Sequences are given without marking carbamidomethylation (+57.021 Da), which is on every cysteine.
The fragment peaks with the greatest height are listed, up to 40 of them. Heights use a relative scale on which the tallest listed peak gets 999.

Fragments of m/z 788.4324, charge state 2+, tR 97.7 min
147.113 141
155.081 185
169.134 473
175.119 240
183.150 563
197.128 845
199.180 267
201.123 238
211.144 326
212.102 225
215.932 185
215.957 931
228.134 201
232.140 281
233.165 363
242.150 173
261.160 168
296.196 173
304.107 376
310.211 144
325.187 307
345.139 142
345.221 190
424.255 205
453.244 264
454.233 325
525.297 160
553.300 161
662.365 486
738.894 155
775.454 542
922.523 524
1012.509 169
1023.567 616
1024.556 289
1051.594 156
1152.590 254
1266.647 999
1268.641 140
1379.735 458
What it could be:
1. VPINETFISMVIGR [99%]
Formula: C71H118N18O20S | Monoisotopic mass: 1574.8490 Da | Matched intensity: 68% | Cleavages seen: 11 of 13 | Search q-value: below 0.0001 | From protein: WASH complex subunit 5 (WASHC5, A0A3Q1MD22) | Protein positions: 215-228 | Species: Bos taurus
Peak assignments: 169.134 a2; 175.119 y1; 183.150 int. PI-CO; 197.128 b2; 201.123 int. IS; 211.144 int. PI; 228.134 int. IN; 232.140 y2; 233.165 int. FI-CO; 261.160 int. FI; 310.211 b3; 325.187 int. PIN; 345.139 int. NET; 345.221 y3; 424.255 b4; 453.244 y8-NH3^2+; 553.300 b5; 662.365 y6; 738.894 y13^2+; 775.454 y7; 922.523 y8; 1023.567 y9; 1266.647 y11; 1379.735 y12

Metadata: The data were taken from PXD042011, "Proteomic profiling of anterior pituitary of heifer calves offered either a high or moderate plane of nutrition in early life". Sample species: Bos taurus. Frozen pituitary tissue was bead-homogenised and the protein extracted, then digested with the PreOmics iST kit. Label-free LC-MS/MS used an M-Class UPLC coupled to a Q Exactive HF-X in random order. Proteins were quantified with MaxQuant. Sample conditions: material: anterior pituitary; time: 21 weeks of age. The enzyme used for digestion was trypsin. The data were collected using HCD fragmentation.